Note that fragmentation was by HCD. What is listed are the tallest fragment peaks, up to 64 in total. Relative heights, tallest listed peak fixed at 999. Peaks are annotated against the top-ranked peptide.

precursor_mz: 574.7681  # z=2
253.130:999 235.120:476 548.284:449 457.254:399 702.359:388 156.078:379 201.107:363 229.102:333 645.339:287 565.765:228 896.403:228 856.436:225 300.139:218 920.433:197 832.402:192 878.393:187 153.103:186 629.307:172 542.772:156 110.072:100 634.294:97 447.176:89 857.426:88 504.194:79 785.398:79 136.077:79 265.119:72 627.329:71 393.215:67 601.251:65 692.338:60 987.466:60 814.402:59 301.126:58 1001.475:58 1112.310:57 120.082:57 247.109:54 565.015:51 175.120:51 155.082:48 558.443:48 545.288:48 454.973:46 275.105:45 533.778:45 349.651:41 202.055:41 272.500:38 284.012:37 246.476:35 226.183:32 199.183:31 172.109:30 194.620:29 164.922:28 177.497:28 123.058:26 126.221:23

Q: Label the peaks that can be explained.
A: 156.078 is y1+, 253.130 is y2+, 548.284 is y5+, 645.339 is y6+, 702.359 is y7+, 920.433 is y9+, 229.102 is b2+, 300.139 is b3+, 447.176 is b4+, 504.194 is b5+, 601.251 is b6+, 896.403 is b9+, 235.120 is y2-H2O+, 627.329 is y6-H2O+, 785.398 is y8-CH4SO+, 856.436 is y9-CH4SO+, 832.402 is b9-CH4SO+, 878.393 is b9-H2O+, 201.107 is a2+, 565.765 is parent-H2O++, 155.082 is internal GP, 393.215 is internal PPPT, 110.072 is imm(H)

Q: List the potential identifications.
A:
#1 PMAM[+15.9949]GPPPTPH - 99%

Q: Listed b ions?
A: b2, b3, b4, b5, b6 and b9.

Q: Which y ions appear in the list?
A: y1, y2, y5, y6, y7 and y9.

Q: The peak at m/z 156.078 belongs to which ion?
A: The ion y1+ gives the peak at m/z 156.078; it corresponds to the last residue (H), charge 1+.